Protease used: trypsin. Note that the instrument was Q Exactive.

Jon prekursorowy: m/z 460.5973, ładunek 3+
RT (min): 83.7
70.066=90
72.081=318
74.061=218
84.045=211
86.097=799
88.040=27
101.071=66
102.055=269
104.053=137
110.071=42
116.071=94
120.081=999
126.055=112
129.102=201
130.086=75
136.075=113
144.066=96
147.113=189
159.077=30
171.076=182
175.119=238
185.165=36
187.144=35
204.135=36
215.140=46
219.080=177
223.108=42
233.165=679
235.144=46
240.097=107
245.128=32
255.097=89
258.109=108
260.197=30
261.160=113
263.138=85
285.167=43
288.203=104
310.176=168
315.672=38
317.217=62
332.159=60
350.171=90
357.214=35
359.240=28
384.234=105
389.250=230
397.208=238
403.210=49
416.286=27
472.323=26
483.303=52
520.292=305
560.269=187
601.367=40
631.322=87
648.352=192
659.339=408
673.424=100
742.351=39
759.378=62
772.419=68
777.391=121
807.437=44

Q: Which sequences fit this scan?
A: RQVVAGTNFFIK (0.95)

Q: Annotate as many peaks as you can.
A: 120.081: immonium F, 86.097: immonium L/I, 72.081: immonium V, 74.061: y(1) 2+, 84.045: immonium Q-NH3, 129.102: y(1)-H2O, 147.113: y(1), 384.234: b(3), 130.086: y(1)-NH3, 101.071: immonium Q, 483.303: b(4), 285.167: b(2), 204.135: y(3) 2+, 260.197: y(2)

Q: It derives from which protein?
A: Cystatin-B (Cstb, P01041), residues 45 to 56.

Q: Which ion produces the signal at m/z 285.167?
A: That's b(2) at m/z 285.167, in other words the first 2 residues (RQ), charge 1+.